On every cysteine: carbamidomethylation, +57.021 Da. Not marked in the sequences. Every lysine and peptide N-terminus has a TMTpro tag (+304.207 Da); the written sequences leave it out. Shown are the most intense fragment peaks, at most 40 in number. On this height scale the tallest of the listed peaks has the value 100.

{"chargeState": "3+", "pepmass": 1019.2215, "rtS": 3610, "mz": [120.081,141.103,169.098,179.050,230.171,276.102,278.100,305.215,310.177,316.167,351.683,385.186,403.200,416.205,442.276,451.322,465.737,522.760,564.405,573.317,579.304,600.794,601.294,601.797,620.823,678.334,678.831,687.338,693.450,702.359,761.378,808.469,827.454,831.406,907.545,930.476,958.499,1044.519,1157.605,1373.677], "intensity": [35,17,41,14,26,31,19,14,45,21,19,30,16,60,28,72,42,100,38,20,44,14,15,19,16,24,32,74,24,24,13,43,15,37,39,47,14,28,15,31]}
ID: HMEEVNLTDFPAFSIIVDELK [99%]
Molecular formula: C127[13C]14H221N27[15N]4O41S
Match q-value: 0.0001
Protein match: EPM2A-interacting protein 1 (Epm2aip1, Q8VEH5)
Identified fragments: 120.08 is F immonium, 141.10 is int(PA-CO), 169.10 is int(PA), 305.22 is whole tag, 316.17 is int(FPA), 351.68 is b3(2+), 403.20 is int(PAFS), 416.21 is b4(2+), 442.28 is b1, 451.32 is y1, 465.74 is b5(2+), 522.76 is b6(2+), 564.41 is y2, 573.32 is b2, 579.30 is b7(2+), 620.82 is b8-H2O(2+), 678.33 is b9-H2O(2+), 678.83 is b9-NH3(2+), 687.34 is b9(2+), 693.45 is y3, 702.36 is b3, 808.47 is y4, 831.41 is b4, 907.55 is y5, 930.48 is b5, 1044.52 is b6, 1157.61 is b7, 1373.68 is b9

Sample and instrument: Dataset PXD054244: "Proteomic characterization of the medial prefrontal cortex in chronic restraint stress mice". Sample: Mus musculus. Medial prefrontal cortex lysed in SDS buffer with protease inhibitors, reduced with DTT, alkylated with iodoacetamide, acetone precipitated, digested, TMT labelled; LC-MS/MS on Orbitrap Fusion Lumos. Digest: trypsin. Source instrument: Orbitrap Fusion Lumos.